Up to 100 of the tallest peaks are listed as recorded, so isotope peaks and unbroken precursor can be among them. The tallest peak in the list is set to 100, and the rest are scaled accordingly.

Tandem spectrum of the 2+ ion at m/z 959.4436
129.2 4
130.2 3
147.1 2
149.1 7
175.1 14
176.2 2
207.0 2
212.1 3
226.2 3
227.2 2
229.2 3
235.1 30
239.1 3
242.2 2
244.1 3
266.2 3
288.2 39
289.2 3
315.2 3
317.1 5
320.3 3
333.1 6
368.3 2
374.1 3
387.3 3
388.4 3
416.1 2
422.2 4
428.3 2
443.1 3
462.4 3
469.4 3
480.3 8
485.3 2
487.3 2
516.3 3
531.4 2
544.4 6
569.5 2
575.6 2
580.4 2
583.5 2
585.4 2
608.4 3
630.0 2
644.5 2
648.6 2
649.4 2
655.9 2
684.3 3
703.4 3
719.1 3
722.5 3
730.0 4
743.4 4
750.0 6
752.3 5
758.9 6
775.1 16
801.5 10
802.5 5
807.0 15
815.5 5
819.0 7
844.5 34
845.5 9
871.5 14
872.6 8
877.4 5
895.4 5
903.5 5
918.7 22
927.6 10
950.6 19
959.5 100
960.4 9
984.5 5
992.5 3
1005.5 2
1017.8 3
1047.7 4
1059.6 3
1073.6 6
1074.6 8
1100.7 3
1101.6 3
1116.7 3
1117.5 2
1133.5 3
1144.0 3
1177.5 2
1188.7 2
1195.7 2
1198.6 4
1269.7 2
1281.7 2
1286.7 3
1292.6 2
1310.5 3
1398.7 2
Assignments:
- y1-H2O, 129.2
- y1, 147.1
- a2, 207.0
- b2, 235.1
- b3-H2O, 288.2
- y2-H2O, 315.2
- y2, 333.1
- y3, 480.3
- b5, 531.4
- y4, 608.4
- y13²⁺, 807.0
- precursor-H2O²⁺, 950.6
- b11-H2O, 1177.5
- b11, 1195.7
- y10, 1286.7
- b12-H2O, 1292.6
- b12, 1310.5
Best hit: HPAPQTYEEAADKM[Oxidation]WK
Estimated confidence: firm
Competing matches: none close
Elemental formula: C85H124N22O27S
Calculated mass: 1916.8727 Da
Explained intensity: 23%
Backbone bonds with an ion: 9 of 15
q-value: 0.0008
From protein: Trehalase (MSMEG_4535, A0R0W9)
Protein's organism: Mycolicibacterium smegmatis
Neutral mass: 1916.873 Da
Order not shown by the fragments: H1-P2, P4-Q5, Y7-A11

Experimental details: Source species: Mycolicibacterium smegmatis. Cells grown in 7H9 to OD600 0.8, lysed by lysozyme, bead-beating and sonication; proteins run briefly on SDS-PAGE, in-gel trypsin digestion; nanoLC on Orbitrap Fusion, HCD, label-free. Sample conditions: material: whole cells; medium: Middlebrook 7H9; time: mid-exponential phase (OD600 0.8); genotype: wild type. Digestion was done with trypsin. Mass spectrometer: Orbitrap Fusion. Expect fragment mass errors of up to 0.5 m/z.